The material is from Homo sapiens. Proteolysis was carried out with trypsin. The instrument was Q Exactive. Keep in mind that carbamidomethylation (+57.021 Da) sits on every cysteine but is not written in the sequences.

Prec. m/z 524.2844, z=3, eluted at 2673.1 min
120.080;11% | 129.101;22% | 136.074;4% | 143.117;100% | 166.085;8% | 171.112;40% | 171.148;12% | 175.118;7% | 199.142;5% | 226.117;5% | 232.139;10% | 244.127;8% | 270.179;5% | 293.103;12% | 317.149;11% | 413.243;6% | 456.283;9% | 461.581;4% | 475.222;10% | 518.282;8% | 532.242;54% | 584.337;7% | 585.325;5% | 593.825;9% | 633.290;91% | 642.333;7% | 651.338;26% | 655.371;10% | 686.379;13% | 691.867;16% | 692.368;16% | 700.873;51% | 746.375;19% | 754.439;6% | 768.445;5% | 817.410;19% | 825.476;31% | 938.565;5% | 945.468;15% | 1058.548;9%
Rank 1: GLVDKLQALTGNEGR
Posterior probability: 0.99
Theoretical neutral mass: 1569.8475 Da
Precursor mass error: -10.2 ppm
Matched intensity: 81%
Bonds covered: 12 of 14
Source protein: Anamorsin (CIAPIN1, Q6FI81)
Residues the ladder does not order: G1-L2, N12-E13
Ion assignments: 143.117 = a2, 633.290 = y6, 532.242 = y5, 700.873 = y13^2, 171.112 = b2, 825.476 = b8, 651.338 = y12^2, 817.410 = y8, 746.375 = y7, 692.368 = y13-H2O^2 isotope, 691.867 = y13-H2O^2, 945.468 = y9, 317.149 = y6^2, 232.139 = y2, 475.222 = y4, 1058.548 = y10, 593.825 = y11^2, 518.282 = p-H2O^3, 244.127 = int DK, 642.333 = y12-H2O^2, 175.118 = y1, 413.243 = b8^2, 754.439 = b7, 938.565 = b9, 270.179 = b3